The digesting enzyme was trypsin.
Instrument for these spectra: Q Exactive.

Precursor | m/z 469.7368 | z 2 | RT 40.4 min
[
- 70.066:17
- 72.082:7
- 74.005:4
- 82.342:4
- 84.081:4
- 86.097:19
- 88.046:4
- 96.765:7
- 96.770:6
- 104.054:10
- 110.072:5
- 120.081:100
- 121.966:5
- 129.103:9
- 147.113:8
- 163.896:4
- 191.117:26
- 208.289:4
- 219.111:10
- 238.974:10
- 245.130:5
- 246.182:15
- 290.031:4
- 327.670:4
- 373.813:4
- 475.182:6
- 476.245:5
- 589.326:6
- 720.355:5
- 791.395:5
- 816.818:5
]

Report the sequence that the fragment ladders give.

Precursor at m/z 469.7368 and 2+, hence neutral mass 937.459 Da.

y series, C-terminal residue first, counted from water plus a proton (19.018):
y1 147.113: +128.095 = K
y2 246.182: +99.069 = V
y4 476.245: +230.063 = a mass that would fit D + D
y5 589.326: +113.081 = L/I
y6 720.355: +131.029 = M
y7 791.395: +71.040 = A
Remainder from the last y ion to MH+: 147.07 = F

Reading, N- to C-terminus: FAML{230.063}VK (unresolved stretches are given as masses). Any L could be I.

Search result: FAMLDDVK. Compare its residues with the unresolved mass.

DD accounts for the 230.063 gap (calc. 230.054).
Peptide mass: 937.458 Da (calculated).

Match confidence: almost certain, 99%
Ions assigned: 72.08 -> imm(V), 84.08 -> imm(K-NH3), 86.10 -> imm(L/I), 104.05 -> imm(M), 120.08 -> imm(F), 129.10 -> y(1)-H2O, 147.11 -> y(1), 191.12 -> a(2), 219.11 -> b(2), 245.13 -> internal ML, 246.18 -> y(2), 475.18 -> internal MLDD, 476.25 -> y(4), 589.33 -> y(5), 720.36 -> y(6), 791.40 -> y(7)